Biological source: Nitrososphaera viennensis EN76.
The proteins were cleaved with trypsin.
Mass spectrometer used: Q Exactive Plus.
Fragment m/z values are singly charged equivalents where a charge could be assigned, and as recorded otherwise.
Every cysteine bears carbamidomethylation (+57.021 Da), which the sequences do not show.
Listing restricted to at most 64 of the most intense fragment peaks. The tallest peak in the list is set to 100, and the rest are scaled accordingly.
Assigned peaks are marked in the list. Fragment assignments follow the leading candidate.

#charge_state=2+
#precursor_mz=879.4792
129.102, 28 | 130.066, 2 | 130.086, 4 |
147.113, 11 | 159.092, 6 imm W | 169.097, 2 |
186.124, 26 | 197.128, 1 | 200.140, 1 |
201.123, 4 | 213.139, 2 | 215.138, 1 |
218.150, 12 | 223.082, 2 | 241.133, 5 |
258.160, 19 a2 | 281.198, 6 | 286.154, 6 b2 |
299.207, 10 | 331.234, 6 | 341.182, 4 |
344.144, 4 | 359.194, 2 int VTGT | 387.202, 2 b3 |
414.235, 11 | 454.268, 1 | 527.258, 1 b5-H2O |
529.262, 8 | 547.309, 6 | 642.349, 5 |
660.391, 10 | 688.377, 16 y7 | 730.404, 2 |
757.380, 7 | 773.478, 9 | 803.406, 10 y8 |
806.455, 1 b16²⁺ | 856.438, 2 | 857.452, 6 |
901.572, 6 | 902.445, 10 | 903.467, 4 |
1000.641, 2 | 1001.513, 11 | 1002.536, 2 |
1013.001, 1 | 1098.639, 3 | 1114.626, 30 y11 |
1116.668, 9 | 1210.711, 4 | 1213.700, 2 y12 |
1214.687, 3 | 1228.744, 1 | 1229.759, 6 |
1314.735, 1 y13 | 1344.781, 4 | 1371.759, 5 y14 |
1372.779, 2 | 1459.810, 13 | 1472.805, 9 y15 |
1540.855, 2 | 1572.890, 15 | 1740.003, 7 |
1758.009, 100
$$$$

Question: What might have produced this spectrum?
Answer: WVTGTVLVVDGGVTARQ, high

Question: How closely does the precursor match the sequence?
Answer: That is an error of -1.9 ppm, since the calculated m/z is 879.4809.

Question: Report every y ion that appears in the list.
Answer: y7, y8, y11, y12, y13, y14 and y15.